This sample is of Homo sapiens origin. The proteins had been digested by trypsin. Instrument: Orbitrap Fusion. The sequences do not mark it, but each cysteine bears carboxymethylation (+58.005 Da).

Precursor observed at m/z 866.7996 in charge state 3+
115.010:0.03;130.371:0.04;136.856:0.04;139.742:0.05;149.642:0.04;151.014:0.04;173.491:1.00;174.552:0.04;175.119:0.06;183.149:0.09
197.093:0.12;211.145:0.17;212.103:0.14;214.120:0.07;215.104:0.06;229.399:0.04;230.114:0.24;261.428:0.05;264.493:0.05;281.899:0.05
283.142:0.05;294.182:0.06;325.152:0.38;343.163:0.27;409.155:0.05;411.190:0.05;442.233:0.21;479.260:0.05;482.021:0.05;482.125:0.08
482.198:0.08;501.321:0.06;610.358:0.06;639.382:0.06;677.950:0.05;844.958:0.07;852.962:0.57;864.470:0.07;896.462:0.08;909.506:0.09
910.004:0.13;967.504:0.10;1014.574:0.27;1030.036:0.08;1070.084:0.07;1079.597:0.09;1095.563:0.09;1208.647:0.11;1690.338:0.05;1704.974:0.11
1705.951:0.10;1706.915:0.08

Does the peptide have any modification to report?
Yes, the following: acetylation on the N-terminus.

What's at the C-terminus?
Arginine, i.e. R.

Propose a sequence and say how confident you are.
(ac)-ATQVEPLLPGGATLLQAEEHGGLVR - very high

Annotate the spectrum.
mz,ion
175.119,y1
183.149,internal-PL-CO
197.093,b2-H2O
211.145,internal-PL
212.103,internal-PGG
215.104,b2
230.114,internal-TQ
283.142,internal-PGGA
325.152,b3-H2O
343.163,b3
442.233,b4
501.321,y5
852.962,y17++
896.462,y8
909.506,y18++
910.004,y18++ isotope
967.504,y9
1014.574,y20++
1070.084,y21-H2O++
1095.563,y10
1208.647,y11